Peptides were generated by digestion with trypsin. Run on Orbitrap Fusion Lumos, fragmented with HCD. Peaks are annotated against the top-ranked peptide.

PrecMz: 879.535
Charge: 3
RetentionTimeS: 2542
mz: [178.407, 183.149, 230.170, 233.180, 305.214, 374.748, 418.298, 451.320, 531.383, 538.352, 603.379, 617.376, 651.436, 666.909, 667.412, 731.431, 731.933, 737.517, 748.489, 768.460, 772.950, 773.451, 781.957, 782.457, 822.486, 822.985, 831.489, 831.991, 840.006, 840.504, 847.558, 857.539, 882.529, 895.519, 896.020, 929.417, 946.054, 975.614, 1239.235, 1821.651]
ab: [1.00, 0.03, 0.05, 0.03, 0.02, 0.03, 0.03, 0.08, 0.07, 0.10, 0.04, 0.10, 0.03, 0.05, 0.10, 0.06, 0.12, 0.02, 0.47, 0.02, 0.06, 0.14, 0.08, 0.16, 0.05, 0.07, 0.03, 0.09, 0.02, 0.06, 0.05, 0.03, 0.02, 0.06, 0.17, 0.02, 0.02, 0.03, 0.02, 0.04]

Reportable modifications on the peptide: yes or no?
Reportable modification: yes; a TMTpro tag on the N-terminus, a TMTpro tag on K1 and a TMTpro tag on K16.

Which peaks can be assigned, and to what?
y1 +K[TMTpro] (451.320); y2 +S (538.352); y3 +L (651.436); y4 +P (748.489); y4^2 (374.748); y5 +V (847.558); y6 +Q (975.614); b1 +[TMTpro]-K[TMTpro] (737.517); b6^2 (617.376); b7^2 +V (666.909); b8^2 +E (731.431); b9^2 +T (781.957); b10^2 +V (831.489); b11^2 +Q (895.519); b9-H2O^2 (772.950); b10-H2O^2 (822.486); intact tag (305.214); b10-H2O^2 iso1 (822.985)

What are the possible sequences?
- [TMTpro]-K[TMTpro]ENGPVVETVQVPLSK[TMTpro] [secure, 99%]

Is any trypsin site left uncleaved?
Cleavage did not occur after K1; the total is 1.